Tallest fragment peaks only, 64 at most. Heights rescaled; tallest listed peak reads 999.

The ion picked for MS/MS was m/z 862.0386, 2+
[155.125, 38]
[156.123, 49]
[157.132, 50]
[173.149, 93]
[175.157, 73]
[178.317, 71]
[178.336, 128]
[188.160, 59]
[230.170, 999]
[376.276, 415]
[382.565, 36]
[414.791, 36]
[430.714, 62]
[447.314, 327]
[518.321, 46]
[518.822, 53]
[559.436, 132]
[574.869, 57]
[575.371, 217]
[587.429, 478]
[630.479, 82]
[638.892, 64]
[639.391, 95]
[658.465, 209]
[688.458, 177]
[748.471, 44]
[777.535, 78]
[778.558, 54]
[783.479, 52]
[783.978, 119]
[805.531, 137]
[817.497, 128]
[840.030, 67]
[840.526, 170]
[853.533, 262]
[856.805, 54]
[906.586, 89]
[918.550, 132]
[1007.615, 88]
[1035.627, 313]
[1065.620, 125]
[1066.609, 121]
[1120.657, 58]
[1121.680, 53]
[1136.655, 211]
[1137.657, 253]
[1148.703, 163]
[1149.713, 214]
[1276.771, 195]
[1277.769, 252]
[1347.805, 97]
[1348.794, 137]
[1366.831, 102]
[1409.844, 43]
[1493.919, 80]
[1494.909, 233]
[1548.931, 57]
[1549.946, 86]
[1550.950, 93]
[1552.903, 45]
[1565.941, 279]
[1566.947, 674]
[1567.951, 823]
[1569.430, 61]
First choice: (+229.16)-K(+229.16)AFTELQAK(+229.16), 0.99
Precursor error: -1.3 ppm
Explained intensity: 58%
Backbone bonds with an ion: 8 of 8
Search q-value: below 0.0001
Neutral mass: 1722.063 Da
Peak annotations:
230.170: whole tag
587.429: b1
376.276: y1
447.314: y2
1035.627: b5
853.533: prec-NH3++
1137.657: y8 isotope
1277.769: b7 isotope
575.371: y3
1149.713: b6 isotope
1136.655: y8
658.465: b2
1276.771: b7
688.458: y4
1148.703: b6
805.531: b3
918.550: y6
559.436: a1
817.497: y5
1065.620: y7
1347.805: b8
639.391: b7++ isotope
906.586: b4
630.479: a2
777.535: a3
638.892: b7++
574.869: b6++
518.822: b5++ isotope
518.321: b5++

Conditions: The sample is from Homo sapiens. Sample conditions: material: cultured cells. Proteins were cut into peptides with trypsin. Measured on Orbitrap Fusion Lumos (HCD).